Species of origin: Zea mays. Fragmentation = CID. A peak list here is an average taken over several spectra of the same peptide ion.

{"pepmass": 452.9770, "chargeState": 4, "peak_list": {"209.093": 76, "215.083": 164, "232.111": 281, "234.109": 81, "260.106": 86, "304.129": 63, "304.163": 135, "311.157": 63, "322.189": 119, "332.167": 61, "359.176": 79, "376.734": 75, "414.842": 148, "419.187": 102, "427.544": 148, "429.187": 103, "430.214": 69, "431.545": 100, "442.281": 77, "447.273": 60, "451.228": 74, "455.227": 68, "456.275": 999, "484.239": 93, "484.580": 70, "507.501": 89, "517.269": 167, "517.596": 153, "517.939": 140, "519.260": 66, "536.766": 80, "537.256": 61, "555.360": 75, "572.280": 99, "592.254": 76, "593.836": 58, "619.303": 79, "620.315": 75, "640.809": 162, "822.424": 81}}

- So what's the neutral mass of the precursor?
  The neutral mass is 1807.879 Da, from (m/z − 1.00728) × 4.

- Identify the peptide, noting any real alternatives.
  C(cam)VVAVHASYSGNNKFR 99%

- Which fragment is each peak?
  232.111: a2+, 517.269: y14+++, 640.809: y11++, 517.596: y14+++ iso1, 427.544: y11+++, 517.939: y14+++ iso2, 322.189: y2+, 572.280: y10++, 484.239: y13+++, 260.106: b2+, 822.424: y7+, 536.766: y9++, 359.176: b3+, 484.580: y13+++ iso1, 430.214: b4+

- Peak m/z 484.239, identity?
  m/z: 484.239 | Ion: y13+++ | Description: the last 13 residues (AVHASYSGNNKFR), charge 3+

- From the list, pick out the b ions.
  b2, b3 and b4.

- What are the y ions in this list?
  y2, y7, y9, y10, y11, y13 and y14.

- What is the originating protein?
  Bowman-Birk type wound-induced proteinase inhibitor WIP1 (WIP1, P31862), residues 74 to 89.